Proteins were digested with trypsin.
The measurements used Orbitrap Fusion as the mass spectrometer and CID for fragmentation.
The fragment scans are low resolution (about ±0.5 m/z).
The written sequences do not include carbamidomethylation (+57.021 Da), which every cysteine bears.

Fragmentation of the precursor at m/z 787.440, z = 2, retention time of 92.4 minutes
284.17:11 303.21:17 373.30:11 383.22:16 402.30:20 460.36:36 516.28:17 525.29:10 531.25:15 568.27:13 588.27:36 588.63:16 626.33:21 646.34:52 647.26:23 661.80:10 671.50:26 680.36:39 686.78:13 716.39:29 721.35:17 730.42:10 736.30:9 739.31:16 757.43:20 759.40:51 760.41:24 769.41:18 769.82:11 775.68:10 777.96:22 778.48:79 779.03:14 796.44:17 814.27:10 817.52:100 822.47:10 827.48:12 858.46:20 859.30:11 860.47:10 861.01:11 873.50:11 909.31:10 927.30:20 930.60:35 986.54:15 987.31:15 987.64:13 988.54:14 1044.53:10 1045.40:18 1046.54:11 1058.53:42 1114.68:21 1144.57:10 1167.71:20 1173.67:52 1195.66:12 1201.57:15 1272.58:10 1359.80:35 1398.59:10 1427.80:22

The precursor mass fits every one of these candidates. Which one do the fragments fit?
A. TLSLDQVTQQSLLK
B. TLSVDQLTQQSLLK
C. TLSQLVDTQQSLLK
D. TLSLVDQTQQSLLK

Selected: B, TLSVDQLTQQSLLK. A count of matched b and y ions gives 15 for A, 18 for B, 16 for C and 15 for D.

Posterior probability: 99%
Annotated peaks: 284.17: b3-H2O, 373.30: y3, 383.22: b4-H2O, 460.36: y4, 516.28: b5, 588.27: y5, 626.33: b6-H2O, 680.36: y12^2, 716.39: y6, 757.43: b7, 778.48: precursor-H2O^2, 817.52: y7, 858.46: b8, 859.30: b8 iso1, 930.60: y8, 986.54: b9, 1058.53: y9, 1114.68: b10, 1173.67: y10, 1201.57: b11, 1359.80: y12, 1427.80: b13